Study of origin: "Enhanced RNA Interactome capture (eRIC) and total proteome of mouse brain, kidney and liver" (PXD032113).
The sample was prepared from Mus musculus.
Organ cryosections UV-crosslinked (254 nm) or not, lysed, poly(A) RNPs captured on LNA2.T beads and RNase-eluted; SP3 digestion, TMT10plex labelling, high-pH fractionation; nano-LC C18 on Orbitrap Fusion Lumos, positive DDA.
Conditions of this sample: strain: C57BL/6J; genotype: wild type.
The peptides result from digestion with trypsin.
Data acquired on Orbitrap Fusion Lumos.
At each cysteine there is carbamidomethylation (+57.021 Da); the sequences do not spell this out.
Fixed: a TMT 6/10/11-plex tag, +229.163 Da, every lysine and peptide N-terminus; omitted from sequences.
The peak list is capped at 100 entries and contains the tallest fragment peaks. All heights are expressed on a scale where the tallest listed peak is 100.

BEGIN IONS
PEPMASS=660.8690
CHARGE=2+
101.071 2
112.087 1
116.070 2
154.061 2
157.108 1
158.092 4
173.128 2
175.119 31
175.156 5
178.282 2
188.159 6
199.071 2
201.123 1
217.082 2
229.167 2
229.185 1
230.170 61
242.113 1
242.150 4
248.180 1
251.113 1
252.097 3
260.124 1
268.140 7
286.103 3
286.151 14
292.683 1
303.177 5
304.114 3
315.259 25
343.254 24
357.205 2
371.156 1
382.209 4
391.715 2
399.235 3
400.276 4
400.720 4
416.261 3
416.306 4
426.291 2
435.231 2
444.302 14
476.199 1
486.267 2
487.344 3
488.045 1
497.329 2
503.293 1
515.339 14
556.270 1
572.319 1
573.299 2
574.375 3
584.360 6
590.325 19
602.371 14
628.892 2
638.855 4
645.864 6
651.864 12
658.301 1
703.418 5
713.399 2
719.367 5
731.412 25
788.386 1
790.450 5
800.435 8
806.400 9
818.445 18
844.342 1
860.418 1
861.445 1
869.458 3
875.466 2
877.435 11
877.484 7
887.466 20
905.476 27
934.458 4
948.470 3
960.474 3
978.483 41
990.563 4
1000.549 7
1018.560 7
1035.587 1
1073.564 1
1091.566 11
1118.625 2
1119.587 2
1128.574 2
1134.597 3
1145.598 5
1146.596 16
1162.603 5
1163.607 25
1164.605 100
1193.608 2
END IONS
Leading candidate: LTASESSLQR, probability 99%
Chemical formula: C52[13C]4H98N15[15N]O20; Matched intensity: 66%; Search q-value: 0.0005; Source protein: Early endosome antigen 1 (Eea1, Q8BL66); Residues: 353-362; Species: Mus musculus; Neutral mass: 1319.723 Da
Labelled peaks: 101.071: immonium Q, 112.087: immonium R-NH3, 157.108: y1-H2O, 158.092: y1-NH3, 173.128: internal-SL-CO, 175.119: y1, 199.071: internal-SE-H2O, 201.123: internal-SL, 217.082: internal-SE, 230.170: tag ion, 242.113: internal-TAS-H2O, 242.150: internal-LQ, 260.124: internal-TAS, 286.103: internal-SES-H2O, 286.151: y2-NH3, 303.177: y2, 304.114: internal-SES, 315.259: a1, 343.254: b1, 399.235: y3-NH3, 416.261: y3, 416.306: a2, 426.291: b2-H2O, 444.302: b2, 486.267: y4-NH3, 487.344: a3, 497.329: b3-H2O, 503.293: y4, 515.339: b3, 572.319: y5-H2O, 573.299: y5-NH3, 574.375: a4, 584.360: b4-H2O, 590.325: y5, 602.371: b4, 651.864: precursor-H2O++, 703.418: a5, 713.399: b5-H2O, 719.367: y6, 731.412: b5, 788.386: y7-H2O, 790.450: a6, 800.435: b6-H2O, 806.400: y7, 818.445: b6, 860.418: y8-NH3, 877.435: y8, 877.484: a7, 887.466: b7-H2O, 905.476: b7, 960.474: y9-H2O, 978.483: y9, 990.563: a8, 1000.549: b8-H2O, 1018.560: b8